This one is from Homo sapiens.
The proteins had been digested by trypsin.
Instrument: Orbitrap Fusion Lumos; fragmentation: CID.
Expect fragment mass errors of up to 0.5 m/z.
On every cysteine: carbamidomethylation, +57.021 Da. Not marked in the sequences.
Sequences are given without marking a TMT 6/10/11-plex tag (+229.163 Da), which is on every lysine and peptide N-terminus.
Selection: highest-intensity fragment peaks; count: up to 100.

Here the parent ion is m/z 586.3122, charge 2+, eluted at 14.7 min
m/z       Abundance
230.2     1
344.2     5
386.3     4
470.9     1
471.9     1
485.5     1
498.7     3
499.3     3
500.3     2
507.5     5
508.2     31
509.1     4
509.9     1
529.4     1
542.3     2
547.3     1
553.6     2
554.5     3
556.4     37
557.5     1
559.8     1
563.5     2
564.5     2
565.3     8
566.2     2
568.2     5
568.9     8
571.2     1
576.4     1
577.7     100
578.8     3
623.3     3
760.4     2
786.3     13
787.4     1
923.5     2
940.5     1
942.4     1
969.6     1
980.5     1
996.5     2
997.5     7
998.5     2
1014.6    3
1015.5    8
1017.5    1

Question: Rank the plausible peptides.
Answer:
- RYGGGGYGR: 99%

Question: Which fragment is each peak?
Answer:
- 386.3: b1
- 499.3: b8^2
- 577.7: parent-18^2
- 623.3: y7
- 786.3: y8
- 787.4: y8 13C
- 997.5: b8
- 998.5: b8 13C

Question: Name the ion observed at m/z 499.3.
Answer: Ion: b8^2. m/z: 499.3. Corresponds to the first 8 residues (RYGGGGYG), charge 2+.

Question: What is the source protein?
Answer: Serine/arginine-rich splicing factor 2 (SRSF2, Q01130), residues 109 to 117.

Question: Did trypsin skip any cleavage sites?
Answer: 1 found, after R1.